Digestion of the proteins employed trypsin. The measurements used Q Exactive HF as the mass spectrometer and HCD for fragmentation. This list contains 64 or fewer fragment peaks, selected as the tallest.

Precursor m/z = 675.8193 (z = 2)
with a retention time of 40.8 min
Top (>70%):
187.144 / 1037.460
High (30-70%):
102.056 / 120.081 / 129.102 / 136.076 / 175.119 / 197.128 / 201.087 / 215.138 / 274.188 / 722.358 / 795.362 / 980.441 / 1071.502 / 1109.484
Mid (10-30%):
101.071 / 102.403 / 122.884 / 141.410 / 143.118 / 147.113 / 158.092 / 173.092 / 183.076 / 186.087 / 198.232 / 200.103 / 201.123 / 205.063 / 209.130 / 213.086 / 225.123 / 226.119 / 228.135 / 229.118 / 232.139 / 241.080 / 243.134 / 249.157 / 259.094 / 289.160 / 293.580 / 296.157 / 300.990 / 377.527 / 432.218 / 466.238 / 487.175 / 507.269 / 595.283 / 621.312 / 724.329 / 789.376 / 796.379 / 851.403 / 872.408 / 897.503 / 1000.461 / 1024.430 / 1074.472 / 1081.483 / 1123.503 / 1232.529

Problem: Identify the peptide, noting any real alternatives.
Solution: EALGGQAEEFSGR
Match probability: 99%

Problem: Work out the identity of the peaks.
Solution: y10 = 1037.460, y1 = 175.119, y9 = 980.441, y7 = 795.362, b2 = 201.087, F immonium = 120.081, a1 = 102.056, Q immonium = 101.071, y6 = 724.329, int. LGG = 228.135, a2 = 173.092, b2-H2O = 183.076, b3-H2O = 296.157, y4 = 466.238, y2 = 232.139, y5 = 595.283, y1-NH3 = 158.092
Probable second peptide in the scan: ELEEETNAFNR, charge 2, m/z 676.31; its peaks: b2 = 243.134, y2 = 289.160, y4 = 507.269, y5 = 621.312, y6 = 722.358, y7 = 851.403, y9 = 1109.484